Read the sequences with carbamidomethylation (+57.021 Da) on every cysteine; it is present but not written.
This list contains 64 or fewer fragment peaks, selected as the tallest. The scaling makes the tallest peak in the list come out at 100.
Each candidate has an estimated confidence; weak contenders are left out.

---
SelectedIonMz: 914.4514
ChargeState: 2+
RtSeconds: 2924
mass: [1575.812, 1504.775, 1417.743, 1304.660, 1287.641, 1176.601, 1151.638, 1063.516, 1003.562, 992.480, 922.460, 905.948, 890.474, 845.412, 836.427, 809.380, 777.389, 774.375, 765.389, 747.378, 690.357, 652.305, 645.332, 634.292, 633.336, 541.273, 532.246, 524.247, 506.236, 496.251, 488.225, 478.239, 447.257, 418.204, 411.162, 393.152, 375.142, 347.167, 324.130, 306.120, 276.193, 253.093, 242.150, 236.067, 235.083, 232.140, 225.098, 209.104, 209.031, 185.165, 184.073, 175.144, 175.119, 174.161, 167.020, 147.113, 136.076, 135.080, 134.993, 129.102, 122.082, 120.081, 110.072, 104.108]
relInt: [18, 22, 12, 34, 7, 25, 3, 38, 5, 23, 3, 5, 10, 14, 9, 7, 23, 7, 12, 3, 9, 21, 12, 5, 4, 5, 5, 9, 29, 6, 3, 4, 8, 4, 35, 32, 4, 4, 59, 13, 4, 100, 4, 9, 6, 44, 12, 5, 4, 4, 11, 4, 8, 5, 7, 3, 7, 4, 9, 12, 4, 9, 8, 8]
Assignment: DHASIQLAFAELNADGR (confidence 99%)
Matched intensity: 79%
Precursor neutral mass: 1826.888 Da
Peaks accounted for:
110.07 immonium H
120.08 immonium F
175.12 y1
209.10 internal-HA
225.10 a2
232.14 y2
235.08 b2-18
242.15 internal-IQ
253.09 b2
306.12 b3-18
324.13 b3
347.17 y3
393.15 b4-18
411.16 b4
418.20 y4
488.23 y9-17^2
496.25 a5
506.24 b5-18
524.25 b5
532.25 y5
634.29 b6-18
645.33 y6
652.31 b6
747.38 b7-18
765.39 b7
774.38 y7
836.43 b8
845.41 y8
905.95 prec-17^2
992.48 y9
1063.52 y10
1176.60 y11
1287.64 y12-17
1304.66 y12
1417.74 y13
1504.78 y14
1575.81 y15

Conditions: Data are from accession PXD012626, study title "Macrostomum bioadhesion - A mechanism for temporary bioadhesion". Taxonomy: Macrostomum lignano. The sample: strain: DV1. Proteolytic enzyme: trypsin. Instrument = Q Exactive; fragmentation = HCD.